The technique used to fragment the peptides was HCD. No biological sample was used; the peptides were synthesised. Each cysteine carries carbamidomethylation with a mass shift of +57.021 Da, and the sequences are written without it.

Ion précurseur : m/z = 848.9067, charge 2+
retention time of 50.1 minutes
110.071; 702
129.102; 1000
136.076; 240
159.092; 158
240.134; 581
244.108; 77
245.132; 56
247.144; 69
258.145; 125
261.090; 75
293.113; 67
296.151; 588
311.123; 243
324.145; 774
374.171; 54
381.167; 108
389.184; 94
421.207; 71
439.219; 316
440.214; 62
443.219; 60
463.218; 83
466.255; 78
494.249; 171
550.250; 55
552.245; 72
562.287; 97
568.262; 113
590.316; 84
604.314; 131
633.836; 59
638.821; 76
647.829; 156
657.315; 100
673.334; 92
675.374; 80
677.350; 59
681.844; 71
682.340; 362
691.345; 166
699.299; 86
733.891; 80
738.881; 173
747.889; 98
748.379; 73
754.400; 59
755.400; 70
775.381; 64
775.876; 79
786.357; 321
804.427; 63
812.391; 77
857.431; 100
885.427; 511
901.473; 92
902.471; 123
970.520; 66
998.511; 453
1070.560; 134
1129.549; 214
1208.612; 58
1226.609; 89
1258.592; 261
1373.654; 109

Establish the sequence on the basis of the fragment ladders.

For the precursor at m/z 848.9067 in charge state 2+, the neutral mass is 1695.799 Da.

The y series goes from the C-terminus, and its starting value is water plus a proton (19.018):
y2 311.123: +292.105 = tentatively E + Y, order unknown
y3 439.219: +128.096 = K
y4 568.262: +129.043 = E
y5 699.299: +131.037 = M
y6 812.391: +113.092 = L/I
y? 1373.654: +561.263 = an unread stretch
Difference between MH+ and the last y ion: 323.15 = tentatively H + W, order unknown

Series: b; read from: N-terminus; start: a proton (1.007):
b2 324.145: +323.138 = tentatively H + W, order unknown
b3 381.167: +57.022 = G
b4 494.249: +113.082 = L/I
b5 657.315: +163.066 = Y
b6 786.357: +129.042 = E
b7 885.427: +99.070 = V
b8 998.511: +113.084 = L/I
b9 1129.549: +131.038 = M
b10 1258.592: +129.043 = E
Interval from the last b ion to the full peptide (MH+ less H2O): 420.20 = an unread stretch

Result: {323.138}GLYEVLMEK{292.105}, incomplete where a mass is shown. Read L as L or I.

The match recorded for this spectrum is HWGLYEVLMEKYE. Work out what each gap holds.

The gap of 323.138 is HW, calculated 323.138.
The gap of 292.105 is YE, calculated 292.106.
Whole peptide: calculated 1695.797 Da, measured 1695.799.

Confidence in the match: very high
Peaks accounted for: 311.12 = y(2) | 439.22 = y(3) | 568.26 = y(4) | 699.30 = y(5) | 812.39 = y(6) | 1373.65 = y(11) | 324.15 = b(2) | 381.17 = b(3) | 494.25 = b(4) | 657.32 = b(5) | 786.36 = b(6) | 885.43 = b(7) | 443.22 = b(7)^2 | 998.51 = b(8) | 1129.55 = b(9) | 1258.59 = b(10) | 775.38 = b(12)^2 | 293.11 = y(2)-H2O | 421.21 = y(3)-H2O | 550.25 = y(4)-H2O | 296.15 = a(2) | 466.26 = a(4) | 857.43 = a(7) | 970.52 = a(8) | 240.13 = internal-EK-H2O | 244.11 = internal-WG | 245.13 = internal-LM | 258.15 = internal-EK | 261.09 = internal-ME | 389.18 = internal-MEK | 463.22 = internal-GLYE | 552.25 = internal-MEKY | 110.07 = immonium H | 136.08 = immonium Y | 159.09 = immonium W | 775.88 = b(12)^2 isotope